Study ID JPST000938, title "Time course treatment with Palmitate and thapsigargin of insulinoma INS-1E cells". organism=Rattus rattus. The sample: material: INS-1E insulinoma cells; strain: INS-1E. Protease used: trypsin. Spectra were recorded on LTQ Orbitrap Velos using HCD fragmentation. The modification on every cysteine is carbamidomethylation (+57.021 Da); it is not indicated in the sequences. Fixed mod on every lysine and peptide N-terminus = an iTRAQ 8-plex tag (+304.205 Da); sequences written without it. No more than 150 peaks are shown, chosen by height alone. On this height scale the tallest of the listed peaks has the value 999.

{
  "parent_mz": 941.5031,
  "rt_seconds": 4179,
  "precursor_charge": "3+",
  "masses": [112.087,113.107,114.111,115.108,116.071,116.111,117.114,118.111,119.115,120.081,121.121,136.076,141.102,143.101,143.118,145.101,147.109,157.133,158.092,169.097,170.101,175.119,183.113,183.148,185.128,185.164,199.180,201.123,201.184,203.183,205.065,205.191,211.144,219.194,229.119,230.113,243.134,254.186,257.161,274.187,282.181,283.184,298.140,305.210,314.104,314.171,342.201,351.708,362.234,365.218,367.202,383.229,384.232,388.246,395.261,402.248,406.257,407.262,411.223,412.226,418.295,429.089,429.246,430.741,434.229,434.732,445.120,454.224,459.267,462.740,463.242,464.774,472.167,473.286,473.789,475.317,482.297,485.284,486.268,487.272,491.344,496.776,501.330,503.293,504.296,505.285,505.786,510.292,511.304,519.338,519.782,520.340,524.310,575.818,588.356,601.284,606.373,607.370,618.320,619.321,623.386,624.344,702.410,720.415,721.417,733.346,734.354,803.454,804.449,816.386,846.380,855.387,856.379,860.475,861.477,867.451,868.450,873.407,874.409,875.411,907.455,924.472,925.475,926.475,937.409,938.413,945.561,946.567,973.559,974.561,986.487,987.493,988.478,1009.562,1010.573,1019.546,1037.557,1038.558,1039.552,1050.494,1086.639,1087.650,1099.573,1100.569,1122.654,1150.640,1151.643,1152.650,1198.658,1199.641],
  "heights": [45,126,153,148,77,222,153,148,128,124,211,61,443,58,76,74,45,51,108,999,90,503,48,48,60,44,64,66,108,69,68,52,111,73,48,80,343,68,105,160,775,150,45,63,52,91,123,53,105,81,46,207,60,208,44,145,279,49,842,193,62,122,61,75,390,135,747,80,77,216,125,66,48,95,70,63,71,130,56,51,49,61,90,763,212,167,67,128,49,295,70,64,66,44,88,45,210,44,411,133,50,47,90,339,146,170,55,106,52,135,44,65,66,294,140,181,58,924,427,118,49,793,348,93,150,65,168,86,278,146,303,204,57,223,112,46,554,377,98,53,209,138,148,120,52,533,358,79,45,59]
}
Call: TLSNM(+15.99)GILPALEVILGM(+15.99)DDTQVR
Posterior probability: 0.99
Runners-up: n/a
Chemical formula: C114[13C]7H208N31[15N]O40S2
Monoisotopic mass: 2821.4872 Da
Share of listed intensity explained: 68%
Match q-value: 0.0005
Stretches of unproven order: P9-I14, G16-M17
Peak annotations: 112.087 imm. R-NH3; 113.107 reporter ion; 114.111 reporter ion; 115.108 reporter ion; 116.111 reporter ion; 117.114 reporter ion; 118.111 reporter ion; 119.115 reporter ion; 121.121 reporter ion; 158.092 y1-NH3; 175.119 y1; 257.161 y2-NH3; 274.187 y2; 282.181 int LPA; 283.184 int LPA isotope; 305.210 cleaved tag; 314.171 int ALE; 342.201 int LEV; 384.232 y3-H2O; 395.261 int ILPA; 402.248 y3; 406.257 b1; 407.262 b1 isotope; 411.223 int PALE; 412.226 int PALE isotope; 485.284 y4-H2O; 486.268 y4-NH3; 491.344 a2; 501.330 b2-H2O; 503.293 y4; 504.296 y4 isotope; 510.292 int PALEV; 511.304 int PALEV isotope; 519.338 b2; 520.340 b2 isotope; 588.356 b3-H2O; 601.284 y5-NH3; 606.373 b3; 607.370 b3 isotope; 618.320 y5; 619.321 y5 isotope; 702.410 b4-H2O; 720.415 b4; 721.417 b4 isotope; 733.346 y6; 734.354 y6 isotope; 803.454 b5-CH4SO; 804.449 b5-CH4SO isotope; 816.386 y7-CH4SO; 860.475 b6-CH4SO; 861.477 b6-CH4SO isotope; 867.451 b5; 868.450 b5 isotope; 873.407 y8-CH4SO; 874.409 y8-CH4SO isotope; 875.411 y8-CH4SO 2nd isotope; 907.455 b6-NH3; 924.472 b6; 925.475 b6 isotope; 926.475 b6 2nd isotope; 937.409 y8; 938.413 y8 isotope; 973.559 b7-CH4SO; 974.561 b7-CH4SO isotope; 986.487 y9-CH4SO; 987.493 y9-CH4SO isotope; 1009.562 a7; 1010.573 a7 isotope; 1019.546 b7-H2O; 1037.557 b7; 1038.558 b7 isotope; 1039.552 b7 2nd isotope; 1050.494 y9; 1086.639 b8-CH4SO; 1087.650 b8-CH4SO isotope; 1099.573 y10-CH4SO; 1100.569 y10-CH4SO isotope; 1122.654 a8; 1150.640 b8; 1151.643 b8 isotope; 1152.650 b8 2nd isotope